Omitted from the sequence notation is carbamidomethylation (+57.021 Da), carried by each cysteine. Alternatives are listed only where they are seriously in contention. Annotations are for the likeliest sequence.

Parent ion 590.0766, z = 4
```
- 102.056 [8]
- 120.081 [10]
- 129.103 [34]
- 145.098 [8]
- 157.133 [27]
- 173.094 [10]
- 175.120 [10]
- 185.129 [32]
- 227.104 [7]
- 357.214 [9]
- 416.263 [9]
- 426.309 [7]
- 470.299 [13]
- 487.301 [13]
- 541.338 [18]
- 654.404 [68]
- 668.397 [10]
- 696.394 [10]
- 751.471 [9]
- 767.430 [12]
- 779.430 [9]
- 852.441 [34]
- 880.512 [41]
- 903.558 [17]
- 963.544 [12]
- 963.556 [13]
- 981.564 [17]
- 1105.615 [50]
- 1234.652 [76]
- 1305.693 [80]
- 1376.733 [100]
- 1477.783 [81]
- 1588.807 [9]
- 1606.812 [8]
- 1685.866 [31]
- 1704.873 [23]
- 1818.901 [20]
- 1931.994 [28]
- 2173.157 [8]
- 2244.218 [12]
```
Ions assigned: 175.12 y1 +R, 416.26 y4 +GIA, 487.30 y5 +A, 903.56 y8 +RLF, 1105.62 y10 +SD, 1234.65 y11 +E, 1305.69 y12 +A, 1376.73 y13 +A, 1477.78 y14 +T, 1606.81 y15 +E, 852.44 y16 2+ +P, 1818.90 y17 +D, 1931.99 y18 +L, 2173.16 y20 +LK, 2244.22 y21 +A, 185.13 b2 +IA, 426.31 b4 +LK, 751.47 b7 +LDP, 880.51 b8 +E, 981.56 b9 +T, 1588.81 y15-H2O, 1685.87 y16-H2O, 963.56 b9-H2O, 157.13 a2, 145.10 internal TA-CO, 173.09 internal TA, 227.10 internal PE, 357.21 internal KLD, 470.30 internal LKLD, 102.06 immonium E, 120.08 immonium F
Call: IALKLDPETAAESDRLFAGIAR - 0.99
Formula: C104H173N29O33; Share of listed intensity explained: 80%; Backbone bonds with an ion: 15 of 21; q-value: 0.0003; Protein: Carboxylesterase 15 (E6C27_scaffold82G001000, A0A5A7V9G7); Precursor neutral mass: 2356.277 Da

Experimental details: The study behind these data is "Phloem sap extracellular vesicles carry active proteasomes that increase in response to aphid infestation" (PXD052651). Organism(s): Cucumis melo var. momordica. Experimental condition: material: phloem sap extracellular vesicles. Protein digestion was performed with trypsin. Instrument of acquisition: TripleTOF 5600.